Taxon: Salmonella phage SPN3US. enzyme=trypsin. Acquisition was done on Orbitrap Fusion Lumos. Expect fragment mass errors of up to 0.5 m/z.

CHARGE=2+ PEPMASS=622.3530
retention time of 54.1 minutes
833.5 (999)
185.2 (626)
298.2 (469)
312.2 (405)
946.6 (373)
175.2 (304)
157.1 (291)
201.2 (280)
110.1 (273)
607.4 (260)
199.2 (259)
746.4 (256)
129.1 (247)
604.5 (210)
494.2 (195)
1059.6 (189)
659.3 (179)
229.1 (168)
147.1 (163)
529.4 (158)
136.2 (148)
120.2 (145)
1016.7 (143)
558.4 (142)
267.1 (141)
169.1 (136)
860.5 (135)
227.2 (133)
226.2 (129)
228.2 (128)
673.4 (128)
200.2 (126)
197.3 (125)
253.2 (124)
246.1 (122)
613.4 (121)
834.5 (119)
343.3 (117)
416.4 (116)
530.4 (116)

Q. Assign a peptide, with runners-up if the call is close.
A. IALISSGGQLER (99%)

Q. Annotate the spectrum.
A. 157.1 [a_2 or y_1-H2O] | 175.2 [y_1] | 185.2 [b_2] | 298.2 [b_3] | 613.4 [precursor-H2O²⁺] | 659.3 [y_6] | 746.4 [y_7] | 833.5 [y_8] | 834.5 [y_8 isotope] | 946.6 [y_9] | 1059.6 [y_10]

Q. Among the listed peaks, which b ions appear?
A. b2 and b3.

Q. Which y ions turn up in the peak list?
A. y1, y6, y7, y8, y9 and y10.

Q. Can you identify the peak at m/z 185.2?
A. It is b_2 at m/z 185.2: the first 2 residues (IA), charge 1+.